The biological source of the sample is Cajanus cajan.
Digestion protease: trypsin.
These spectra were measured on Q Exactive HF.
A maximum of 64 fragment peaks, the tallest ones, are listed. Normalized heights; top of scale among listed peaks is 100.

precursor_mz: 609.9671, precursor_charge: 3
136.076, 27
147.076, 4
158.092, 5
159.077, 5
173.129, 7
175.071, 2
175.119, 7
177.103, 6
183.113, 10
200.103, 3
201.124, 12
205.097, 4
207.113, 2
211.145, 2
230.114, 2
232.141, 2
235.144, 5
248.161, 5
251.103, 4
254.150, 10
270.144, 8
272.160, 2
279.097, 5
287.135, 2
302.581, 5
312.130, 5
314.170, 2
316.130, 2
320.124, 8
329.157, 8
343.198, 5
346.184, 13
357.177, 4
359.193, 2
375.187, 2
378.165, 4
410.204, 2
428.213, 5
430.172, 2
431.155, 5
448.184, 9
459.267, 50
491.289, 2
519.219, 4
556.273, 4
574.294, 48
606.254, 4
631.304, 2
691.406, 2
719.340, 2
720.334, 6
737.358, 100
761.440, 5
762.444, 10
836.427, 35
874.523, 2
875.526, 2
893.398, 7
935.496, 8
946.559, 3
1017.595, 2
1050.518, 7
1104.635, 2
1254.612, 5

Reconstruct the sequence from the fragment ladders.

A precursor at m/z 609.9671 with charge 3+ means a neutral mass of 1826.879 Da.

y-ion ladder, read starting at the C-terminus, from H2O plus a proton (19.018):
y1 175.119: +156.101 = R
y2 232.141: +57.022 = G
y3 346.184: +114.043 = N
y4 459.267: +113.083 = L/I
y6 737.358: +278.091 = a gap that fits D + Y, or F + M, or M + M(+15.99) (order open)
y7 836.427: +99.069 = V
y8 935.496: +99.069 = V
y9 1050.518: +115.022 = D
Interval from the last y ion to the full peptide (MH+): 777.37 = an open gap

b ions, from the N-terminus, starting at a proton (1.007):
b2 175.071: +174.064 = possibly S + S
b4 375.187: +200.116 = a gap that fits L/I + S, or T + V (order open)
b 631.304: +256.117 = possibly Q + Q
b 893.398: +262.094 = a gap that fits D + F, or M + M (order open)
b 1254.612: +361.214 = an open gap

The complement of y 1050.518 lies 147.07 from b 631.304: F
The complement of y 737.358 lies 163.08 from b 1254.612: Y
The complement of y 459.267 lies 115.02 from b 1254.612: D

What the steps support is <gap 174.064><gap 200.116><gap 256.117>FDVVYDLNGR; they leave the rest open. Leu and Ile weigh the same, so both are written L.

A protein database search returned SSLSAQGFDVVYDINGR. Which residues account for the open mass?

SS weighs 174.064, for the gap of 174.064.
LS weighs 200.116, for the gap of 200.116.
AQG weighs 256.117, for the gap of 256.117.
The whole peptide comes to 1826.880 Da, against 1826.879 measured.

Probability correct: 0.99
Fragment matches: immonium Y 136.076, a2 147.076, y1-NH3 158.092, int SA 159.077, b2 175.071, y1 175.119, int GF-CO 177.103, int AQ 200.103, int GF 205.097, y2 232.141, int YD-CO 251.103, b3-H2O 270.144, int YD 279.097, int SAQ 287.135, int DVV 314.170, int GFD 320.124, y3-NH3 329.157, y3 346.184, b4-H2O 357.177, int SLSA 359.193, b4 375.187, int VYD 378.165, y7-NH3^2+ 410.204, b5-H2O 428.213, int QGFD 448.184, y4 459.267, b6-H2O 556.273, b7 631.304, y6-NH3 720.334, y6 737.358, y7 836.427, b9 893.398, y8 935.496, y9 1050.518, b12 1254.612
Probably mixed in: LSAAIASILETK (2+, m/z 608.86): b2 201.124, y2 248.161, b3 272.160, b4 343.198, y7 761.440, y8 874.523